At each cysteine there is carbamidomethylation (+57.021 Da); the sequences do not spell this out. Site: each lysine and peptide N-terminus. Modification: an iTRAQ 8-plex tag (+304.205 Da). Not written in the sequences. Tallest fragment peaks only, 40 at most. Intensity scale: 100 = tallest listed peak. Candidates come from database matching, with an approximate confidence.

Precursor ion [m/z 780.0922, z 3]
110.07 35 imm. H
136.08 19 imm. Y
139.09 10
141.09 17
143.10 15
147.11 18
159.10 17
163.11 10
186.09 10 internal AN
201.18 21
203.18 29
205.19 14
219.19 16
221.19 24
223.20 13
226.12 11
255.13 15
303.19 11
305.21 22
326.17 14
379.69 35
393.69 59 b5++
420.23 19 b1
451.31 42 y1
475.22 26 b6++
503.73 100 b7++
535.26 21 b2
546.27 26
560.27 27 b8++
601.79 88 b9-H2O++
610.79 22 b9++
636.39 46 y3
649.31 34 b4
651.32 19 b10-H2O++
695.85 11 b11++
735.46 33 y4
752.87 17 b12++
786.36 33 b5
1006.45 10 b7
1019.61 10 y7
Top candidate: DDGGHYGITVANVVGQK
Certainty: almost certain
Other candidates: none in contention
Modifications: only the fixed ones
Molecular formula: C88[13C]14H164N28[15N]2O32
Calculated monoisotopic mass: 2337.2538 Da
Cleavages seen: 14 of 16
Precursor neutral mass: 2337.255 Da

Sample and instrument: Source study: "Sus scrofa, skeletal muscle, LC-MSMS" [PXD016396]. Sample species: Sus scrofa domesticus. Experimental condition: run type: fraction series; strain: Duroc x Landrace x Large White crossbred; material: longissimus dorsi skeletal muscle; multiplexed diets: control (1.31% lysine), lysine deficiency (0.83% lysine), lysine rescue, pooled reference; fraction: 14. Cleavage enzyme: trypsin. Spectra from Orbitrap Fusion, fragmentation method HCD.